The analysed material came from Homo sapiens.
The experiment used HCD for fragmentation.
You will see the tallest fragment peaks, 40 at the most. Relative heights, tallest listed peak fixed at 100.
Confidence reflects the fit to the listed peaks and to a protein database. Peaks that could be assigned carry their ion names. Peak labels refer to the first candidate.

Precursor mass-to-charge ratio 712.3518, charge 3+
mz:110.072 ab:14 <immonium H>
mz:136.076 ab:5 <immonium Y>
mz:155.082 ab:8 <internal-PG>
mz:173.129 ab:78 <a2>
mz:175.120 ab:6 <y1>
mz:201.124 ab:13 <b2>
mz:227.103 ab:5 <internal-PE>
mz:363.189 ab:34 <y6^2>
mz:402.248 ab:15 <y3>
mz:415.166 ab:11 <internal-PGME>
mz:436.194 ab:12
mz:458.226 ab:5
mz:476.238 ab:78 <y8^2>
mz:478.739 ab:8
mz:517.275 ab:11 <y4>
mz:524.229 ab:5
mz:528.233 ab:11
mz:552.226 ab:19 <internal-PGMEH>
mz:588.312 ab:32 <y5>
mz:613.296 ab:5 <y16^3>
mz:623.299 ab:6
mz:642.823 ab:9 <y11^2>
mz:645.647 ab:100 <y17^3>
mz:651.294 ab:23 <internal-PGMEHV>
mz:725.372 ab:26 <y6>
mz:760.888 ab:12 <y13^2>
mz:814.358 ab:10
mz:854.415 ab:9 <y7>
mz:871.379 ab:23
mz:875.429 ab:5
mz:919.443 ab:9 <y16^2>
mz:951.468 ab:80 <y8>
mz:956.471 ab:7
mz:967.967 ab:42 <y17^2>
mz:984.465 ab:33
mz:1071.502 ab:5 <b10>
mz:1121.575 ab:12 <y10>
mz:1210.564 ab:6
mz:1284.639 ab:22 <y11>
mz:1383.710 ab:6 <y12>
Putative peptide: SLPGMEHVYGIPEHADNLR (99%)
Mods: none
Formula: C93H143N27O29S
Explained intensity: 84%
Protein match: Neutral alpha-glucosidase AB (GANAB, Q14697)
Location: 249-267
Residues the ladder does not order: S1-L2, G4-E6, N17-L18